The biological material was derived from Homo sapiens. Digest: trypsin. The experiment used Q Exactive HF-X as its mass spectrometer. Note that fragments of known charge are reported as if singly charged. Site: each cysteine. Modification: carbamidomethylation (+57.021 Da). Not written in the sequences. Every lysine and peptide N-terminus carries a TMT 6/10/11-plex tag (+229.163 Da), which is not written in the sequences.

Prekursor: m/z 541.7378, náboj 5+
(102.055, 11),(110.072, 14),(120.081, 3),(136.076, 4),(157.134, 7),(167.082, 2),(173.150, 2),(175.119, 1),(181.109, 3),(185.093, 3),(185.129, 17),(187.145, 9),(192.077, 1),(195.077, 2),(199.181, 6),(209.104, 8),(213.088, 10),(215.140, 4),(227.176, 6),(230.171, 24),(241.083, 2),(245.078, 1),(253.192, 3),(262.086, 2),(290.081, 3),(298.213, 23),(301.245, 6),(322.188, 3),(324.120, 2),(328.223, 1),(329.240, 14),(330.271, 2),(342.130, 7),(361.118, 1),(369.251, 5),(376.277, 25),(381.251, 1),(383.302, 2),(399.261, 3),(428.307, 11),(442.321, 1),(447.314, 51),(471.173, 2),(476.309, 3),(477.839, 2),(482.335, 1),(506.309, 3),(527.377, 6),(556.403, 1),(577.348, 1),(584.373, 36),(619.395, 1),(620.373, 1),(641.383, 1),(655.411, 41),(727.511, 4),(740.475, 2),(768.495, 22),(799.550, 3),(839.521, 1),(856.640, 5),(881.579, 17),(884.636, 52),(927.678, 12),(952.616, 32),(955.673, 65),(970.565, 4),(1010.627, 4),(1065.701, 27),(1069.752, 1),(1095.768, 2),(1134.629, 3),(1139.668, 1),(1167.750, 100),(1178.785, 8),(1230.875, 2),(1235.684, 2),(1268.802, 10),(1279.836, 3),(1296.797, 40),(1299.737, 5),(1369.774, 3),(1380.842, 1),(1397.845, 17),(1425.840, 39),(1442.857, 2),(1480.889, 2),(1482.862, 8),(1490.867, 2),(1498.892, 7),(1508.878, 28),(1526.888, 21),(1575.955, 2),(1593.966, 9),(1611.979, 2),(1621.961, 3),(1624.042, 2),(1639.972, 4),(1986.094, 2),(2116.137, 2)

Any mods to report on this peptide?
No modification to report.

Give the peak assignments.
{"376.277": "y1 +K", "447.314": "y2 +A", "584.373": "y3 +H", "655.411": "y4 +A", "768.495": "y5 +L", "881.579": "y6 +L", "952.616": "y7 +A", "1065.701": "y8 +I", "1178.785": "y9 +L", "1279.836": "y10 +T", "329.240": "b1 +V", "428.307": "b2 +V", "527.377": "b3 +V", "884.636": "b4 +K", "955.673": "b5 +A", "1167.750": "b7 +PD", "1296.797": "b8 +E", "1425.840": "b9 +E", "1526.888": "b10 +T", "1639.972": "b11 +L", "1508.878": "b10-H2O", "1621.961": "b11-H2O", "301.245": "a1", "856.640": "a4", "927.678": "a5", "1268.802": "a8", "1397.845": "a9", "1498.892": "a10", "1611.979": "a11", "157.134": "internal-IA-CO", "181.109": "internal-AH-CO", "185.093": "internal-PD-CO", "185.129": "internal-IA", "187.145": "internal-TL-CO", "199.181": "internal-LI-CO", "209.104": "internal-AH", "213.088": "internal-PD", "215.140": "internal-TL", "227.176": "internal-LI", "245.078": "internal-DE", "298.213": "internal-LIA", "322.188": "internal-LAH", "324.120": "internal-PDE-H2O", "328.223": "internal-TLI", "342.130": "internal-PDE", "369.251": "internal-ALLA", "399.261": "internal-TLIA", "471.173": "internal-PDEE", "556.403": "internal-VVK", "641.383": "internal-KAPD", "102.055": "Imm-E", "110.072": "Imm-H", "230.171": "tag ion"}

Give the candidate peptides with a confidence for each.
VVVKAPDEETLIALLAHAK
Match confidence: confident, 99%

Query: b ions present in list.
b1, b2, b3, b4, b5, b7, b8, b9, b10 and b11.

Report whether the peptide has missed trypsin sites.
missed=1; after K4.

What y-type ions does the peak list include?
y1, y2, y3, y4, y5, y6, y7, y8, y9 and y10.